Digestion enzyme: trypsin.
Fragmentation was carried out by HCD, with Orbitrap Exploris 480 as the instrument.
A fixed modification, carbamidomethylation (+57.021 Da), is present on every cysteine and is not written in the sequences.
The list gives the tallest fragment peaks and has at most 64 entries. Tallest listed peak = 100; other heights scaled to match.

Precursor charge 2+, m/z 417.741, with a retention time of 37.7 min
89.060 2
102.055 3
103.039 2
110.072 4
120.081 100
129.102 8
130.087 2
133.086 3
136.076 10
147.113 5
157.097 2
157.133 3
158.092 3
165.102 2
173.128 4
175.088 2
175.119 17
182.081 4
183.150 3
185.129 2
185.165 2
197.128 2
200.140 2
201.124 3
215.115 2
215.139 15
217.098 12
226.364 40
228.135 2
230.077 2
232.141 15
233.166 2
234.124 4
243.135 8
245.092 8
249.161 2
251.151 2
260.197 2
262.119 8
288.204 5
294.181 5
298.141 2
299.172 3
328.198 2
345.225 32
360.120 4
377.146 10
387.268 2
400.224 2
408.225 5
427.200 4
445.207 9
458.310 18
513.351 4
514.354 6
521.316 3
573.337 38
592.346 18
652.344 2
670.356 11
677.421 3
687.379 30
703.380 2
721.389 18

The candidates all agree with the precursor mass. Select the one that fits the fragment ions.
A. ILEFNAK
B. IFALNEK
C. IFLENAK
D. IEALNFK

Which one? D, IEALNFK. For the b and y ions, the match counts are 2 for A, 2 for B, 2 for C and 6 for D.

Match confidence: 0.99
Peak annotations: 147.113 (y1), 294.181 (y2), 408.225 (y3), 592.346 (y5), 721.389 (y6), 243.135 (b2), 129.102 (y1-H2O), 130.087 (y1-NH3), 703.380 (y6-H2O), 670.356 (b6-H2O), 215.139 (a2), 299.172 (internal ALN), 102.055 (immonium E), 120.081 (immonium F)